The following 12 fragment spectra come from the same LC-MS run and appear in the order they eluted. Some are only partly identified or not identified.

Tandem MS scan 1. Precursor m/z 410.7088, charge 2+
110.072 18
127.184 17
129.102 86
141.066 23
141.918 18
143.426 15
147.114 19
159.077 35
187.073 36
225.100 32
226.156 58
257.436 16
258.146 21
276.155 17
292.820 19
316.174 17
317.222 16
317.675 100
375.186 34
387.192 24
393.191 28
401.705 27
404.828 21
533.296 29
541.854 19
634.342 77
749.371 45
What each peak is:
129.102	y1-H2O
147.114	y1
159.077	a2
187.073	b2
258.146	y2-H2O
276.155	y2
317.675	y5²⁺
375.186	y6²⁺
387.192	y3-H2O
401.705	precursor-H2O²⁺
533.296	y4
634.342	y5
749.371	y6
Match: ADTKEEK
Probability: 0.85
Monoisotopic mass: 819.3974 Da

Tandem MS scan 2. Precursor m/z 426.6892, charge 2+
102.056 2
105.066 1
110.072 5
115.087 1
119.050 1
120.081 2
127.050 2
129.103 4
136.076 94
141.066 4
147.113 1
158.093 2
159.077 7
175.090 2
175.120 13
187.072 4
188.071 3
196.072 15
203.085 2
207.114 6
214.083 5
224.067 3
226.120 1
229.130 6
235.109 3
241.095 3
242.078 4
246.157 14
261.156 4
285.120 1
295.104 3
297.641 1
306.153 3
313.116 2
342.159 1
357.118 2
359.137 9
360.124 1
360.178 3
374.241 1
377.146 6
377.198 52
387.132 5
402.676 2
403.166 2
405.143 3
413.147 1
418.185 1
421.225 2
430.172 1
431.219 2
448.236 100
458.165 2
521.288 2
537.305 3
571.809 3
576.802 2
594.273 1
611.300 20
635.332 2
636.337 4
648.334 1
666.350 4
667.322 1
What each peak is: no ion series assigned
Match: no reliable match

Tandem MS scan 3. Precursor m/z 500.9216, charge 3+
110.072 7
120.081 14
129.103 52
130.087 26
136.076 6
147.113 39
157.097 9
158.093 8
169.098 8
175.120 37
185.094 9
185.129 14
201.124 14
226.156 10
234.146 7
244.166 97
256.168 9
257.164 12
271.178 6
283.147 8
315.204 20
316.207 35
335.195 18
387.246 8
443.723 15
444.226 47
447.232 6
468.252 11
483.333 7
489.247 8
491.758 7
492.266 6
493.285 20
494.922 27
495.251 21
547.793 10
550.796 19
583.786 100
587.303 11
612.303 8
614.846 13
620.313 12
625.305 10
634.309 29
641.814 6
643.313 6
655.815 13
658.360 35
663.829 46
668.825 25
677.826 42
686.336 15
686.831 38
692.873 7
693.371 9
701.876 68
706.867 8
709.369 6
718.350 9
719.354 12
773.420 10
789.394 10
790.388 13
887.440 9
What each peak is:
120.081	imm. F
129.103	y1-H2O
130.087	y1-NH3
136.076	imm. Y
147.113	y1
234.146	y2
283.147	a2
335.195	y3
489.247	b7-NH3²⁺
494.922	precursor-H2O³⁺
495.251	precursor-NH3³⁺
583.786	b9²⁺
587.303	y10-NH3²⁺
625.305	b10-H2O²⁺
634.309	b10²⁺
668.825	b11-H2O²⁺
677.826	b11²⁺
709.369	b5
Match: FYRIEREGDTSK
Probability: 0.75

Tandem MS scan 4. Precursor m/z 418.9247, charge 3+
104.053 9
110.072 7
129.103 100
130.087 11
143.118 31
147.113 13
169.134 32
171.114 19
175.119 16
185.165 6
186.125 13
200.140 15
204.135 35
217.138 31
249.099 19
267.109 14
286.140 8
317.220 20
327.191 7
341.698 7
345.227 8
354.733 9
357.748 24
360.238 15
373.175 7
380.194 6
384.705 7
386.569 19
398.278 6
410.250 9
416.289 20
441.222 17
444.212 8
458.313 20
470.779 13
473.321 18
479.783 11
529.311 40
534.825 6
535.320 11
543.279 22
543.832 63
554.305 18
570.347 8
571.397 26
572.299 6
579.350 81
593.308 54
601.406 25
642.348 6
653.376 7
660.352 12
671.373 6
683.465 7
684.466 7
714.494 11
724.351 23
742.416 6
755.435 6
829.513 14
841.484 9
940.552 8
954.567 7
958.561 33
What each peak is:
175.119	y1
360.238	y3
473.321	y4
572.299	b6
683.465	y6
Match: ASGIKDPLLGKR
Probability: 0.55

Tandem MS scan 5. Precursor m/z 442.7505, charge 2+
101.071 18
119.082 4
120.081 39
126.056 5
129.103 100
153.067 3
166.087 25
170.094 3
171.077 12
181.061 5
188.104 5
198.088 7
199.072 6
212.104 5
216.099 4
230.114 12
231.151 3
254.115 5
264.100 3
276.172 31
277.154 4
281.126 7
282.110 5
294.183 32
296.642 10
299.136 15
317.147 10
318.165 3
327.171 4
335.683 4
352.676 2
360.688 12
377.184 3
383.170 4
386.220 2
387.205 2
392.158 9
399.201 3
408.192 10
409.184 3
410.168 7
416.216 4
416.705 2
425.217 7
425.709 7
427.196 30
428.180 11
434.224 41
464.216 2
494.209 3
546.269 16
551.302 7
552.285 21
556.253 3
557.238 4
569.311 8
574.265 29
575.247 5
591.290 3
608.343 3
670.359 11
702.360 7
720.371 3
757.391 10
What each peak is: no ion series assigned
Match: no reliable match
Some peaks fit a peptide that may have been co-isolated: QSTQFKF/2 at m/z 443.23, with y1 166.087, b2 216.099, y2 294.183, b3 317.147, y4 569.311, y5 670.359, b6 720.371, y6 757.391

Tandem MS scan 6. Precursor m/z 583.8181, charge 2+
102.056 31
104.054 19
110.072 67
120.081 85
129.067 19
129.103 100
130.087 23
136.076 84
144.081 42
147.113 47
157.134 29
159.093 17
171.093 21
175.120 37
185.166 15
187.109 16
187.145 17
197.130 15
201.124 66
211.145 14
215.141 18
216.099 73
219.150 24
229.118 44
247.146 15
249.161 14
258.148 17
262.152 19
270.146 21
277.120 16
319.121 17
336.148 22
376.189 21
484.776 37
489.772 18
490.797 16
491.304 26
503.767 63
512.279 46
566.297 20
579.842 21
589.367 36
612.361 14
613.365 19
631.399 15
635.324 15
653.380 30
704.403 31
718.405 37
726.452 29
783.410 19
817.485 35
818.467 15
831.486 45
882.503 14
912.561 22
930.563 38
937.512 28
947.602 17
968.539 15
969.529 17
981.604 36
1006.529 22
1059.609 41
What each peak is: no ion series assigned
Match: no confident match

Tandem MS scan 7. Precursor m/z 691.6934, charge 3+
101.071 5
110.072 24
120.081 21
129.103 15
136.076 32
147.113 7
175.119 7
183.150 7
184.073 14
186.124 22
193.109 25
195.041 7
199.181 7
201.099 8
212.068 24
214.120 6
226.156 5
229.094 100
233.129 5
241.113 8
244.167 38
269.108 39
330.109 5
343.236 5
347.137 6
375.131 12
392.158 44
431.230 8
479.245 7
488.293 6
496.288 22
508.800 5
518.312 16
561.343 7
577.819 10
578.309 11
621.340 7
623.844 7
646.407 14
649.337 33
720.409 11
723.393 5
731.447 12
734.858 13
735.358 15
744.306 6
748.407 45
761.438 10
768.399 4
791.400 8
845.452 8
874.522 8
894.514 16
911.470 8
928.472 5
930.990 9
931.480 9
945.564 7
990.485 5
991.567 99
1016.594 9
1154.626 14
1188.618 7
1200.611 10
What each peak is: no ion series assigned
Match: no reliable match
Some peaks fit a peptide that may have been co-isolated: NNYPYGLFAVPK/2 at m/z 691.86, with y1 147.113, b2 229.094, y2 244.167, y3 343.236, b3 392.158, y5 561.343, y7 731.447, y8 894.514, y9 991.567, y10 1154.626

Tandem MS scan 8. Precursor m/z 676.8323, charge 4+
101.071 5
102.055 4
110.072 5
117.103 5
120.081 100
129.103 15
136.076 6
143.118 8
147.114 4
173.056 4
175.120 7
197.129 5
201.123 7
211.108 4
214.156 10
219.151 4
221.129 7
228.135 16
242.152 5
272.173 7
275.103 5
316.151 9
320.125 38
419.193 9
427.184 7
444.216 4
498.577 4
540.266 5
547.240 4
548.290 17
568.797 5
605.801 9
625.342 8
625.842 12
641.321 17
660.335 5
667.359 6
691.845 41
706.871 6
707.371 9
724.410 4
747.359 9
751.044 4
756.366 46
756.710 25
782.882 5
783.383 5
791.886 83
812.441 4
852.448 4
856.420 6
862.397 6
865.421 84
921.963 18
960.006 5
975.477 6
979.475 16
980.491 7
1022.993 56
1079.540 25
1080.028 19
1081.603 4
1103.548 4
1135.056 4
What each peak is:
101.071	imm. Q
102.055	imm. E
110.072	imm. H
120.081	imm. F
143.118	imm. K(ac)
173.056	b2
175.120	y1
201.123	int(IS)
214.156	int(QI-CO)
228.135	int(VQ)
242.152	int(QI)
316.151	int(ISD)
320.125	b3
419.193	b4
548.290	y8²⁺
605.801	y9²⁺
641.321	y10²⁺
660.335	b6
691.845	y11²⁺
756.366	y12²⁺
782.882	y13-H2O²⁺
783.383	y13-H2O²⁺ iso1
791.886	y13²⁺
856.420	y14-H2O²⁺
862.397	b8
865.421	y14²⁺
921.963	y15²⁺
975.477	b9
979.475	y16²⁺
1022.993	y17²⁺
1079.540	y18²⁺
1135.056	y19-NH3²⁺
Match: DGFVQISDIFAETADQEREHAK[Acetyl]R
Probability: 0.99
Monoisotopic mass: 2703.2889 Da

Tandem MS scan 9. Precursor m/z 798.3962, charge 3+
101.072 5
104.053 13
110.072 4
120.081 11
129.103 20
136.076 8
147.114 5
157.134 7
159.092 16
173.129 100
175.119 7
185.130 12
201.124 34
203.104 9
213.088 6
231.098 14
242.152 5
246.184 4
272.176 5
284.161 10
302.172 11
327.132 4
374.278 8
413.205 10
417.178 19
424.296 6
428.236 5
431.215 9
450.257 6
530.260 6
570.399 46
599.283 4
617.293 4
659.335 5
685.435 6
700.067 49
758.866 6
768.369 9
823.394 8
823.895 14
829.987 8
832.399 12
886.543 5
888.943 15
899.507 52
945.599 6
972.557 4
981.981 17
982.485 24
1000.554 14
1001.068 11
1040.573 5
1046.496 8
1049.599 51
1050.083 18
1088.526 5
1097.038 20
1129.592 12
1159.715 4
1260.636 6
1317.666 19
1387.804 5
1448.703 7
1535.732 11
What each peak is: no ion series assigned
Match: no confident match

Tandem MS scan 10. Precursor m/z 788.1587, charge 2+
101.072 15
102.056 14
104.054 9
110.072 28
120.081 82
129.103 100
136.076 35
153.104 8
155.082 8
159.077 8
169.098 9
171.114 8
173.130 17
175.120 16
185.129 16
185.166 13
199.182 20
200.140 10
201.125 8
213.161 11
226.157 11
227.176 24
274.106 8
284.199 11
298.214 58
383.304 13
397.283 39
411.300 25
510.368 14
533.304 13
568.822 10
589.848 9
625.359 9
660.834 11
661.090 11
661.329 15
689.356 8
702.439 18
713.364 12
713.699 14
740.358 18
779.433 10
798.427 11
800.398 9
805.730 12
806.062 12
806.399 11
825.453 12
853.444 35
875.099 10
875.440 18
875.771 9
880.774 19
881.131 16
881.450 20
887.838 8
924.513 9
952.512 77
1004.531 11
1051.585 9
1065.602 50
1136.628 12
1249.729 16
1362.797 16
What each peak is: no ion series assigned
Match: not identified

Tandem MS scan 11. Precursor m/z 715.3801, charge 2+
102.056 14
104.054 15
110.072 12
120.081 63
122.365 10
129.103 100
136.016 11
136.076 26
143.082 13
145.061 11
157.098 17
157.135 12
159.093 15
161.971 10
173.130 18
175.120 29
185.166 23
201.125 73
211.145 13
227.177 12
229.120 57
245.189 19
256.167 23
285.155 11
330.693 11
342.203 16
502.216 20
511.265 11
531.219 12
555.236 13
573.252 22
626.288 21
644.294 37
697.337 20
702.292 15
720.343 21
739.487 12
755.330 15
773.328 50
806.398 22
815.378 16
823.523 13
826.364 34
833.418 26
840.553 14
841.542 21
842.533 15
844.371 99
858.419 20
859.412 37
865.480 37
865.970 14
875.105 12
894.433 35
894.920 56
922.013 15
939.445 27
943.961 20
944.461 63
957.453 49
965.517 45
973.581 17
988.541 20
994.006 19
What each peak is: no ion series assigned
Match: unassigned

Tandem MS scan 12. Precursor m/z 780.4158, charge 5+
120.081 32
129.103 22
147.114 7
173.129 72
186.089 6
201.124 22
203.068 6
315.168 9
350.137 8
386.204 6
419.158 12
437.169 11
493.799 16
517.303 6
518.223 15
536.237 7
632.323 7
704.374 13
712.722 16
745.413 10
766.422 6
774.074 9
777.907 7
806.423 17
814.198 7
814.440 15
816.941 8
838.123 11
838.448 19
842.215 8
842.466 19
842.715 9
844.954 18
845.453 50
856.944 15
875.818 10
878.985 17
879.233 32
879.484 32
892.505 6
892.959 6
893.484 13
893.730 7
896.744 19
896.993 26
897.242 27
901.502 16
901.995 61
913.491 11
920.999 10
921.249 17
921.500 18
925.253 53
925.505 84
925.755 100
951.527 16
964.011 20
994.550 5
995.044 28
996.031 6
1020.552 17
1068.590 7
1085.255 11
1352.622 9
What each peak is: no ion series assigned
Match: no reliable match
Some peaks fit a peptide that may have been co-isolated: SDFSVIGTWKDDIKIDAEAVK/3 at m/z 779.74, with y1 147.114, b2 203.068, b3 350.137, b4 437.169, b5 536.237, y6 632.323, y7 745.413

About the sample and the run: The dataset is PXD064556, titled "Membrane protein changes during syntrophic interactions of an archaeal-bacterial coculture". Species listed for the study: Nitratidesulfovibrio vulgaris str. Hildenborough and Methanococcus maripaludis S2. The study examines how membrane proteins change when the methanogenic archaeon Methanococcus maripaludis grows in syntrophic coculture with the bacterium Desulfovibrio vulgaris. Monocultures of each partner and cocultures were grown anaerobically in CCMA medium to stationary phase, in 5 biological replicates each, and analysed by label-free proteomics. Digested with trypsin. For these measurements the instrument was Orbitrap Exploris 480 and fragmentation was done by HCD.